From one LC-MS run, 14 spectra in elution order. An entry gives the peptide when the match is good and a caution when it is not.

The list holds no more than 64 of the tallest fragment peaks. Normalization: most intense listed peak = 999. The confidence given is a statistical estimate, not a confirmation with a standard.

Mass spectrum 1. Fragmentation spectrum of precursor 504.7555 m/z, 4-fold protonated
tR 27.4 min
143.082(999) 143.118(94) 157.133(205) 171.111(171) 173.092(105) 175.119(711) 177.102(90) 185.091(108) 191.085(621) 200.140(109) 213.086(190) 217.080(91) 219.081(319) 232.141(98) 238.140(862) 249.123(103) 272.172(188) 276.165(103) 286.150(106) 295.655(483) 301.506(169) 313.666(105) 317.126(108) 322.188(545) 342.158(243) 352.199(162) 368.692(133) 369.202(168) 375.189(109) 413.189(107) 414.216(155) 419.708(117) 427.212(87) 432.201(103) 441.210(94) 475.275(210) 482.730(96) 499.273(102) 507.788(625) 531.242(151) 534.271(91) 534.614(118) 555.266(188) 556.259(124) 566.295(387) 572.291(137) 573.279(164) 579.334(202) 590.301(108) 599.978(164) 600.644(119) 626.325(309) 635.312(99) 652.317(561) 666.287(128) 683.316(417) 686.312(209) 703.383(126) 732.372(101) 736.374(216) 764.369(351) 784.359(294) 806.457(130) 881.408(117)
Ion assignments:
238.140,y4++
175.119,y1
507.788,y9++
191.085,a2
295.655,y5++
683.316,internal PGERQD
566.295,y15+++
219.081,b2
475.275,y4
599.978,y16+++
573.279,y5-NH3
352.199,y6++
572.291,y5-H2O
703.383,y6
590.301,y5
499.273,y9-NH3++
What it could be:
* SMTPGERQDPTIIN[+0.9840]GSRR 0.90
Theoretical neutral mass: 2014.9854 Da
Explained intensity: 39%
Backbone bonds with an ion: 7 of 17

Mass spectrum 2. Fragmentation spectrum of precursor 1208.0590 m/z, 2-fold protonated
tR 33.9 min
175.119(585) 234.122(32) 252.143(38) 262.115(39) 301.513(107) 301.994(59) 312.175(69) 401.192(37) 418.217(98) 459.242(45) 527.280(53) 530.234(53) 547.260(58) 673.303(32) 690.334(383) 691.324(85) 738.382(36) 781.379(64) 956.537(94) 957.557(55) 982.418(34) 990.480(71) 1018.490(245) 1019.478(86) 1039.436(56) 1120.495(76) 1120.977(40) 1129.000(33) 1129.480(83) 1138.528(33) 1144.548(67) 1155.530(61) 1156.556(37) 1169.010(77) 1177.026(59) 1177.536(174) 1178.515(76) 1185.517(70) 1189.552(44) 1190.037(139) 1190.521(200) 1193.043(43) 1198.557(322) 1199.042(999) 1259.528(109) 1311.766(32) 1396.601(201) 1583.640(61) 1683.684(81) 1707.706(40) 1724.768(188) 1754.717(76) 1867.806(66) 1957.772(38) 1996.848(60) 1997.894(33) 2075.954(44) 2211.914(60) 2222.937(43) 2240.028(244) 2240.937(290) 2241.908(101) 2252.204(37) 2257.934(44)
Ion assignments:
1199.042,p-NH3++
175.119,y1
690.334,y6
1198.557,p-H2O++
1018.490,b9
1396.601,y12
1724.768,b15
1259.528,y11
418.217,b3
1683.684,y15
1120.495,b20++
1754.717,y16
1185.517,y10-NH3
312.175,y2
1867.806,y17
1155.530,b10
1996.848,y18
547.260,b4
1039.436,y9
530.234,b4-NH3
459.242,y3
2222.937,b20-NH3
1707.706,b15-NH3
262.115,b2
401.192,b3-NH3
982.418,y8
1138.528,b10-NH3
234.122,a2
673.303,y6-NH3
What it could be:
* NFRELATGEHGYGYEGSSFHR isolated at M+1 0.99
Theoretical neutral mass: 2413.0836 Da
Explained intensity: 60%
Backbone bonds with an ion: 13 of 20

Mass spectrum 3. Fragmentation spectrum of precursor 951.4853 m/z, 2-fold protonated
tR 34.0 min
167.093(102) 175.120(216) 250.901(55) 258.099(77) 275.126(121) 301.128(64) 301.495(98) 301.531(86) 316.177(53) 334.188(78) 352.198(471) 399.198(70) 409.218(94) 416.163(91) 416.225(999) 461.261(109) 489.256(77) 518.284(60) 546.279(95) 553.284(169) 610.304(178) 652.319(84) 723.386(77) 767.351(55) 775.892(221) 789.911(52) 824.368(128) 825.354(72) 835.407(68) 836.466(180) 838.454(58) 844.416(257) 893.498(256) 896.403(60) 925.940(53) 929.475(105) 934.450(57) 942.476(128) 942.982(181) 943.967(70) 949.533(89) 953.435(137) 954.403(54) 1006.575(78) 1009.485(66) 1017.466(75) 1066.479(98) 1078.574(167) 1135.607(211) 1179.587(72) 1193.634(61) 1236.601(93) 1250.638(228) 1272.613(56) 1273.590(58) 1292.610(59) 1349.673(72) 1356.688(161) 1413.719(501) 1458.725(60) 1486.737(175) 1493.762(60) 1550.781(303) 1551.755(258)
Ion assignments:
416.225,y4
1413.719,y12
352.198,b3
1550.781,y13
844.416,y14++
893.498,y8
1250.638,y11
775.892,y13++
175.120,y1
1135.607,y10
942.982,p-NH3++
836.466,y7
610.304,y5
1486.737,b12
942.476,p-H2O++
275.126,internal HH
461.261,a4
1066.479,b9
652.319,b5
334.188,b3-H2O
1006.575,y9
489.256,b4
723.386,y6
1179.587,b10
399.198,y4-NH3
835.407,y14-H2O++
1009.485,b8
301.128,internal HY
896.403,b7
767.351,b6
What it could be:
* TLHHYDEIGLLH[+57.0215]PSGR 0.65

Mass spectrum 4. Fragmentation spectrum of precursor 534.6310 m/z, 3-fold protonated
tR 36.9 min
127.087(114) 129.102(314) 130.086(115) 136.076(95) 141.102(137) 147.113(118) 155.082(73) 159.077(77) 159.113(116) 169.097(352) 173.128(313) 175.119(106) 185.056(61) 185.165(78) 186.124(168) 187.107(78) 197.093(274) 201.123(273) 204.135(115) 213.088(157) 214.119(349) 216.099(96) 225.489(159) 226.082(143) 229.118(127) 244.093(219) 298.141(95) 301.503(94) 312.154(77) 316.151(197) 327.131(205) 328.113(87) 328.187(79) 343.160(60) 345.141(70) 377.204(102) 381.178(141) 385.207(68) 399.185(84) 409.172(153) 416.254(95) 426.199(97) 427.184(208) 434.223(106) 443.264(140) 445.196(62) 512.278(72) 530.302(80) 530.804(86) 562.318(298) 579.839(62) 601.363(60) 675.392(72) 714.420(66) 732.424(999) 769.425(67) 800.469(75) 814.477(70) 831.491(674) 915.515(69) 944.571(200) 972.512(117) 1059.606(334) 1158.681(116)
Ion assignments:
732.424,y6
831.491,y7
214.119,b2
1059.606,y9
129.102,y1-H2O
173.128,internal TV-CO
562.318,y4
197.093,b2-NH3
201.123,internal TV
244.093,internal NE
427.184,b4-NH3
327.131,internal NET-H2O
944.571,y8
316.151,internal TVD
186.124,a2
226.082,internal NE-H2O
229.118,internal DI
147.113,y1
1158.681,y10
130.086,y1-NH3
377.204,y3
426.199,b4-H2O
216.099,internal NE-CO
416.254,y7++
298.141,internal TVD-H2O
530.804,y9++ M+1
530.302,y9++
328.187,internal VDI
675.392,y5
814.477,y7-NH3
345.141,internal NET
385.207,internal DIVG
714.420,y6-H2O
579.839,y10++
343.160,b3
What it could be:
* VNETVDIVGIK[+57.0215]TEK 0.45
* VNETVDIVGIKTE[+57.0215]K 0.15
* VNETVDIVGIKTEK[+57.0215] 0.10

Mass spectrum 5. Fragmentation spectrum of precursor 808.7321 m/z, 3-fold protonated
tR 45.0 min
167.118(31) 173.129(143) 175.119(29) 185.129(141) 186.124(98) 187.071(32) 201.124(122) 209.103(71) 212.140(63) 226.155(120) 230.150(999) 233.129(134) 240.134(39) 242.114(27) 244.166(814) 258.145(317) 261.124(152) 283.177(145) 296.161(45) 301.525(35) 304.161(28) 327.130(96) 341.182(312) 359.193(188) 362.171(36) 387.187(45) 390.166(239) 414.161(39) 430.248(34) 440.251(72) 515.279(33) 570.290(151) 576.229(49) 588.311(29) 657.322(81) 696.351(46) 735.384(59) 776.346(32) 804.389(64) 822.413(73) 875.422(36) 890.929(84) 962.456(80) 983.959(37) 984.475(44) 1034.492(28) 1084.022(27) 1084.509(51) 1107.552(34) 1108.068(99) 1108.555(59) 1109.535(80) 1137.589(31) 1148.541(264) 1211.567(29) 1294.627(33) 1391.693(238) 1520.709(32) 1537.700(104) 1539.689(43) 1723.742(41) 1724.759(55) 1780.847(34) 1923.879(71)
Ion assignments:
230.150,a2
244.166,y2
258.145,b2
341.182,b3-H2O
390.166,internal EPY
1391.693,y13
359.193,b3
261.124,internal PY
570.290,y5
283.177,internal PGK
173.129,internal VT-CO
233.129,internal PY-CO
201.124,internal VT
226.155,y2-H2O
186.124,internal GK
327.130,internal PND
890.929,y16++
657.322,y6
1109.535,y10
962.456,y9
440.251,b4-H2O
804.389,y7
696.351,y13++
387.187,internal TVGE
414.161,internal SPND
240.134,b2-H2O
983.959,y18++
875.422,y8
1780.847,y16
430.248,internal PGKF
515.279,b5
1294.627,y12
187.071,internal GE
588.311,internal PGKFSA
1084.022,y20++
What it could be:
* [+57.0215]-TVTVGEPYEPGKFSAFSPNDPK 0.70

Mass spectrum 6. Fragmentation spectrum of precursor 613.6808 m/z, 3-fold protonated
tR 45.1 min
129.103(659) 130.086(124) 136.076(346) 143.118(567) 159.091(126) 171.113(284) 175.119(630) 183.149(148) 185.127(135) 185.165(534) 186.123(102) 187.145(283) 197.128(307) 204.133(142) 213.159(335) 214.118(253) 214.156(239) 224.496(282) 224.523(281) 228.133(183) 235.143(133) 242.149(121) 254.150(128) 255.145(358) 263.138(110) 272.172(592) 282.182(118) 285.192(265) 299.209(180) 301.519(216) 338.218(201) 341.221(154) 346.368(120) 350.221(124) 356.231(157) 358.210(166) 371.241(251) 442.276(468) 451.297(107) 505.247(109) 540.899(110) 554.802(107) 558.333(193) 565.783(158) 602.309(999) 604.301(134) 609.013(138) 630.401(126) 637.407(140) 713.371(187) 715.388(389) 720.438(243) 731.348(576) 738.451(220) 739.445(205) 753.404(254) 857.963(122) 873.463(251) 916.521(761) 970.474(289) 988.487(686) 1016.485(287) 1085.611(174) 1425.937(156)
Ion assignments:
602.309,y5
988.487,y9
175.119,y1
272.172,y2
442.276,y4
715.388,y6
255.145,y2-NH3
970.474,y9-H2O
371.241,y3
873.463,y8
720.438,b7-H2O
738.451,b7
338.218,b3-H2O
356.231,b3
637.407,b6
282.182,internal PLA
186.123,y3++
What it could be:
* KVQPLATLN[+0.9840]GTLC[+57.0215]AVPR 0.90
Theoretical neutral mass: 1838.0084 Da
Explained intensity: 36%
Backbone bonds with an ion: 11 of 16
From protein: Serine--tRNA ligase (serS, A0ABY6I898)
Protein positions: 372-388

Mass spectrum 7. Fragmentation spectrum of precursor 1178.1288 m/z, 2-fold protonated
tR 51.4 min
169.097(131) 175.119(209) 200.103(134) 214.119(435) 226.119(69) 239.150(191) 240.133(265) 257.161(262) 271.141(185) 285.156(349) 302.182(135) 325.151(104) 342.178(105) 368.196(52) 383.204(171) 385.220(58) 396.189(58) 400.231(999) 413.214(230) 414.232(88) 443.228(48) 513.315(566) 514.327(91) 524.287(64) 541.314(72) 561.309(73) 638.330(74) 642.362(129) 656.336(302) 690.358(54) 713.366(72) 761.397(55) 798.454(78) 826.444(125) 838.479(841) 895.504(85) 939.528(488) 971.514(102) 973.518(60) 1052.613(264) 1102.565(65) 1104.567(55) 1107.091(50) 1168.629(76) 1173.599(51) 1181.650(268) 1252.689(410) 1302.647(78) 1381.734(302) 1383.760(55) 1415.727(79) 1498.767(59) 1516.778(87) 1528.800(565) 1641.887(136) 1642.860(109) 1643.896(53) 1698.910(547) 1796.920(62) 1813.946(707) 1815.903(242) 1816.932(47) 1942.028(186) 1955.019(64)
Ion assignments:
400.231,y3
838.479,y7
1813.946,y16
513.315,y4
1528.800,y13
1698.910,y15
939.528,y8
214.119,b3
1252.689,y11
285.156,b4
1381.734,y12
656.336,b7
1181.650,y10
1052.613,y9
257.161,a4
413.214,b5
175.119,y1
1942.028,y17
271.141,internal AAQ
383.204,y3-NH3
1641.887,y14
200.103,internal AQ
642.362,y5
826.444,b9
342.178,internal AAAQ
971.514,y17++
414.232,internal KN[+0.9840]GL
1516.778,b15
1415.727,b14
798.454,a9
1302.647,b13
1168.629,p-H2O++
638.330,b7-H2O
713.366,b8
541.314,b6
226.119,internal PQ
1102.565,b11
1955.019,b19
524.287,b6-NH3
1796.920,y16-NH3
973.518,b10
1498.767,b15-H2O
385.220,a5
396.189,b5-NH3
1173.599,b12
443.228,internal AQKN[+0.9840]
What it could be:
* AAAAQKN[+0.9840]GLFEAEITPVEIPQR isolated at M+1 0.90
Theoretical neutral mass: 2353.2278 Da
Explained intensity: 85%
Backbone bonds with an ion: 17 of 21
From protein: Probable acetyl-CoA acetyltransferase (OGH68_25190, A0ABY6IBR1)
Protein positions: 191-212

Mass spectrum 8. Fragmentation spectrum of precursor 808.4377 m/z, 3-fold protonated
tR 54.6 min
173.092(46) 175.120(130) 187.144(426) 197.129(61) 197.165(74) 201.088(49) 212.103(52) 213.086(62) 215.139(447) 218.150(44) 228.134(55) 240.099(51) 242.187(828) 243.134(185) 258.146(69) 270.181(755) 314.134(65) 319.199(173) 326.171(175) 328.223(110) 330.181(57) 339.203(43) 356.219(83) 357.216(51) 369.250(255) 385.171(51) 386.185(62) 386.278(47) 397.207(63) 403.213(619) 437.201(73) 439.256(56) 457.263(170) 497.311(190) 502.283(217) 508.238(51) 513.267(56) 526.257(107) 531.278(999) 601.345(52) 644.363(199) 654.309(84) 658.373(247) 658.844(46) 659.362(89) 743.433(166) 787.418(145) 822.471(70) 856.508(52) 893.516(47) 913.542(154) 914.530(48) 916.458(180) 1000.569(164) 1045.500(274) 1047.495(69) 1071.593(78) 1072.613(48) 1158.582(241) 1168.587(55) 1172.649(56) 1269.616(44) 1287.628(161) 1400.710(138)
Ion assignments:
531.278,y5
242.187,a2
270.181,b2
369.250,b3
644.363,y6
497.311,b4
326.171,internal PLD
319.199,y3
457.263,y9++
743.433,y7
1000.569,y10
913.542,y9
654.309,internal PLDAEQ
1071.593,y11
822.471,b7
258.146,internal SGL
314.134,internal PDT
397.207,internal PLDA
213.086,internal PD
513.267,y5-H2O
1172.649,y12
228.134,internal VQ
856.508,y8
385.171,internal PDTA
357.216,internal SGLV
201.088,internal AE
893.516,b8
173.092,internal TA
218.150,y2
339.203,internal QPL
What it could be:
* [+57.0215]-IVVQPLDAEQTTASGLVIPDTAK 0.70

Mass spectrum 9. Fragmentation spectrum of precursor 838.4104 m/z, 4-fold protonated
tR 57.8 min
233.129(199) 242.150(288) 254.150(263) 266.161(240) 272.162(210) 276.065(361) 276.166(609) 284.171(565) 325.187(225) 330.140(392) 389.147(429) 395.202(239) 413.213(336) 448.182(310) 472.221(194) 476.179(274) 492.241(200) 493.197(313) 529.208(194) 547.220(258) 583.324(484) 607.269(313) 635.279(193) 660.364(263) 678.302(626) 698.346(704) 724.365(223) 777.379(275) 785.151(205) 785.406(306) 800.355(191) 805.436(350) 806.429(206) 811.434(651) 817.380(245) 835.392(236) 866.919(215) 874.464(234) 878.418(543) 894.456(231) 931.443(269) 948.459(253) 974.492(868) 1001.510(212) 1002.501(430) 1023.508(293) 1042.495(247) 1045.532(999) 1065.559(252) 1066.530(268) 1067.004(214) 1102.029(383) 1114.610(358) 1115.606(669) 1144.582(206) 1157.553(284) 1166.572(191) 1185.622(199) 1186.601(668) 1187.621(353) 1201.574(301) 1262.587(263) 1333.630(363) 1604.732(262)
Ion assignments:
1045.532,y9
974.492,y8
698.346,y6
811.434,y7
284.171,y2
583.324,y5
1002.501,b11-NH3
330.140,b4
1102.029,y20++
276.065,internal C[+57.0215]D
413.213,y3
493.197,b5
1201.574,y22++
1157.553,y21-NH3++
476.179,b5-NH3
931.443,b10-NH3
254.150,internal ASL-H2O
1604.732,y14
547.220,b6-NH3
817.380,b9-H2O
266.161,y2-H2O
395.202,y3-H2O
835.392,b9
866.919,y15++
1001.510,b11-H2O
272.162,internal ASL
1144.582,y10
635.279,b7
What it could be:
* TGGNYAASLLAQAEAAQKGC[+57.0215]DQVAYLDAVEHK isolated at M+1 0.90
Theoretical neutral mass: 3348.6045 Da
Explained intensity: 48%
Backbone bonds with an ion: 16 of 31

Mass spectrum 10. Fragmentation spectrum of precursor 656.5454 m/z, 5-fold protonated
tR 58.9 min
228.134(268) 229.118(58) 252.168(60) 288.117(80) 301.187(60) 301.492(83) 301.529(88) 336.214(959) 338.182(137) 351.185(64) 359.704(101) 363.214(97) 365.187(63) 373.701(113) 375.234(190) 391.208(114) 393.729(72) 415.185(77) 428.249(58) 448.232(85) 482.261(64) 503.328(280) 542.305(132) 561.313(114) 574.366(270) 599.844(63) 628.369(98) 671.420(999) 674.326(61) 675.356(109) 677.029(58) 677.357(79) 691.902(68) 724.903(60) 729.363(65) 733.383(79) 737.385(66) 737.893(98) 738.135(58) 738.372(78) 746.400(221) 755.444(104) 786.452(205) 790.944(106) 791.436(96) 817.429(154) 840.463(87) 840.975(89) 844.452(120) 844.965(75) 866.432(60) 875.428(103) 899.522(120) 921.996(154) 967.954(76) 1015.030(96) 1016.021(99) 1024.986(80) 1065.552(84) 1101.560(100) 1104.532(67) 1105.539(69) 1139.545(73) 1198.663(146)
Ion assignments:
671.420,y6
336.214,y6++
503.328,y4
574.366,y5
228.134,b2
786.452,y7
375.234,y3
1198.663,y11
338.182,b6++
899.522,y8
675.356,b6
448.232,internal PVGH[+57.0215]
288.117,internal TGE
393.729,y7++
1105.539,b21++
691.902,y13++
599.844,y11++
252.168,y4++
229.118,internal ID
What it could be:
* NLPVGH[+57.0215]GLNAATGEYVDMIAEGIIDPAKVTR 0.15
* [+57.0215]-NLPVGHGLNAATGEYVDMIAEGIIDPAKVTR 0.10

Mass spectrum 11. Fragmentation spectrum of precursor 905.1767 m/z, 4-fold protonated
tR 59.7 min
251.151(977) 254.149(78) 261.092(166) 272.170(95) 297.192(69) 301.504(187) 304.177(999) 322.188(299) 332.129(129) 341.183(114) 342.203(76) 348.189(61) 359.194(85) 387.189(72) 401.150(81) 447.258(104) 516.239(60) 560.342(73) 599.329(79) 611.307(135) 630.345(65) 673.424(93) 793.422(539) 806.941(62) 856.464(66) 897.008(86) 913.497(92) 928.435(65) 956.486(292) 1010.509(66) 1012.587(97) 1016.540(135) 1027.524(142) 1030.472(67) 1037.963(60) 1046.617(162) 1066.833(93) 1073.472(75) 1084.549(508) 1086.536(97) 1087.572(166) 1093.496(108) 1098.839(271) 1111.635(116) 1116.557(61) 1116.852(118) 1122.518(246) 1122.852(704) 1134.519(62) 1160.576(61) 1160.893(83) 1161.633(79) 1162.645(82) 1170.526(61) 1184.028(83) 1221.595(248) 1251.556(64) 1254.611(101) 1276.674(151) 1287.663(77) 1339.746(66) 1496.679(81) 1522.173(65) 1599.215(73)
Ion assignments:
304.177,b3-H2O
251.151,b2
1122.852,y30+++ M+1
793.422,y7
1084.549,y10
322.188,b3
956.486,y8
1098.839,y29+++
1221.595,y11
1122.518,y30+++
1027.524,y9
611.307,y11++
1093.496,b30+++
359.194,internal GVTT
254.149,internal PGV
1599.215,y28++
What it could be:
* HIAPGVTTDELDRVAHEFMC[+57.0215]DHGAYPSTLGYR isolated at M+2 0.90
Theoretical neutral mass: 3614.6671 Da
Explained intensity: 57%
Backbone bonds with an ion: 9 of 31
From protein: Methionine aminopeptidase (map, A0ABY6I483)
Protein positions: 67-98

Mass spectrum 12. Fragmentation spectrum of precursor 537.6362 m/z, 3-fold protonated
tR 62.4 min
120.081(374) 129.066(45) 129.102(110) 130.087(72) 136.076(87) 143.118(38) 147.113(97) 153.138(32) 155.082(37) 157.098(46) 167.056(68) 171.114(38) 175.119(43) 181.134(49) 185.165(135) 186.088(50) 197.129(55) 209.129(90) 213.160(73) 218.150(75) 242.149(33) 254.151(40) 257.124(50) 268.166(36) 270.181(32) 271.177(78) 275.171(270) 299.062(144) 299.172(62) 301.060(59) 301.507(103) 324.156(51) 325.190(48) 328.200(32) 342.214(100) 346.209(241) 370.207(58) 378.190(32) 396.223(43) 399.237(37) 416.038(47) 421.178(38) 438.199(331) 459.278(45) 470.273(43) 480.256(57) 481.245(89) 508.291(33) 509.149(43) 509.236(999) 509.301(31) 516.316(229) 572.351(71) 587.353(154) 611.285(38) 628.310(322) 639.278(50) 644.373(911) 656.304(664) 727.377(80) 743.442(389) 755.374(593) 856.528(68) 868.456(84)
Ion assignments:
644.373,y8
743.442,y9
275.171,y3
346.209,y4
516.316,y6
587.353,y7
129.102,y1-H2O
147.113,y1
136.076,immonium Y
218.150,y2
130.087,y1-NH3
856.528,y10
299.172,internal GAGL
186.088,internal GAG
242.149,internal AGL
270.181,internal IVG
328.200,y4-H2O
What it could be:
* PAHNAYVIVGAGLAGAK isolated at M+2 0.95
Theoretical neutral mass: 1607.8784 Da
Explained intensity: 34%
Backbone bonds with an ion: 9 of 16
From protein: FAD-dependent oxidoreductase (OGH68_33295, A0ABY6IJ51)
Protein positions: 2-18

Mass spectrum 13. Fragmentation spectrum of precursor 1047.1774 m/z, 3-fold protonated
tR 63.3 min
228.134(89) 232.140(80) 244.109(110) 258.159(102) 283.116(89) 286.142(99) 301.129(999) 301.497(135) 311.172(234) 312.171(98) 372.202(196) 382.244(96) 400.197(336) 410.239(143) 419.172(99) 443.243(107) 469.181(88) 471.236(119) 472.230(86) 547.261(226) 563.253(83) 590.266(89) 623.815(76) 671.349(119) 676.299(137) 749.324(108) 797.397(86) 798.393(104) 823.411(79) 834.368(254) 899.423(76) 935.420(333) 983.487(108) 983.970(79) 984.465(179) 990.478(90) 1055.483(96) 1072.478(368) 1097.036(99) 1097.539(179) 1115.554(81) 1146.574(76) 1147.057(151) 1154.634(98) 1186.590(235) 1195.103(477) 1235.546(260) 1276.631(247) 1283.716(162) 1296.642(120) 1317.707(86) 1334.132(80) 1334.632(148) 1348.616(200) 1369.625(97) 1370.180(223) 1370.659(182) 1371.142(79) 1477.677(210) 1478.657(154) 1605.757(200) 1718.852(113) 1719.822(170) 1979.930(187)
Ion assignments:
301.129,b3
1195.103,y21++
1072.478,y10
400.197,b4
935.420,y9
1235.546,y11
834.368,y8
1276.631,y22++
1186.590,y21-NH3++
311.172,internal PVN
547.261,y5
1477.677,y13
1348.616,y12
1605.757,y14
372.202,a4
1979.930,y17
1097.539,y19++ M+1
1334.632,y23++ M+1
410.239,internal PVNV
676.299,y6
471.236,b5
671.349,internal PVNVNF
1718.852,y15
244.109,internal GW
749.324,b7
443.243,a5
1097.036,y19++
286.142,internal VAD
990.478,y17++
283.116,b3-H2O
1334.132,y23++
232.140,y2
1146.574,y20++
What it could be:
* GGWVADYPVNVNFIKELYHTSAESNNGR isolated at M+2 0.99
Theoretical neutral mass: 3136.5003 Da
Explained intensity: 67%
Backbone bonds with an ion: 19 of 27

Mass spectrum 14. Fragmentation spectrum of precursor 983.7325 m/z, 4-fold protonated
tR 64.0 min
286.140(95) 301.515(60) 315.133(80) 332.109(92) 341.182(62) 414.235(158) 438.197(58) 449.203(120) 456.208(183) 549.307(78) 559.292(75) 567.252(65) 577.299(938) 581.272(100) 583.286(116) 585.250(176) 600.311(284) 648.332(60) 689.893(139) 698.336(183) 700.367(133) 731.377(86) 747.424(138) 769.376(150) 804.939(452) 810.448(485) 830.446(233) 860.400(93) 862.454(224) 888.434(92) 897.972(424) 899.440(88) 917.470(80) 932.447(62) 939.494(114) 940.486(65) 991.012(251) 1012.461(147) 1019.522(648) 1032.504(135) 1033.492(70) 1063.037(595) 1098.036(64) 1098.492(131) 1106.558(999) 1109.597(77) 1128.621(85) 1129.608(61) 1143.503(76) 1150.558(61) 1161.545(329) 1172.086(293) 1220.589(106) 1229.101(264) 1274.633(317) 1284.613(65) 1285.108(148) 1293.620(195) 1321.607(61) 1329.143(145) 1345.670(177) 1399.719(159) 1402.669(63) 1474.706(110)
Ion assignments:
1106.558,y20++
577.299,b5
1019.522,y18++
1063.037,y19++
810.448,y7
804.939,y14++
897.972,y16++
1161.545,b11
1274.633,b12
1172.086,y21++
600.311,y5
1229.101,y22++
991.012,y17++
830.446,b8
862.454,y15++
1293.620,y23++
456.208,internal PGVSD
1345.670,b13
585.250,internal PGVSDE
414.235,b4
1285.108,y23-NH3++
1329.143,y24++
689.893,y12++
1032.504,b10
449.203,internal N[+0.9840]GLY
583.286,y5-NH3
939.494,y8
1474.706,b14
1220.589,y22-NH3++
581.272,b11++
286.140,internal N[+0.9840]GL
860.400,b16++
332.109,internal SDE
731.377,b7
315.133,internal AEN
917.470,b9
549.307,a5
1109.597,y10
559.292,b5-H2O
1284.613,y23-H2O++
1098.036,y20-NH3++
341.182,internal PGVS
What it could be:
* KN[+0.9840]GLYPGVSDELAENMSSGWADTELRGLEPIPQAER isolated at M+1 0.90
Theoretical neutral mass: 3929.8742 Da
Explained intensity: 83%
Backbone bonds with an ion: 23 of 35

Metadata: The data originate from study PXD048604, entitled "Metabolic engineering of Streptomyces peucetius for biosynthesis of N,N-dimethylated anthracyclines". Organism(s): Streptomyces peucetius subsp. caesius. Proteins were cut into peptides with trypsin. The instrument in this experiment was Q Exactive HF; ions were fragmented by HCD.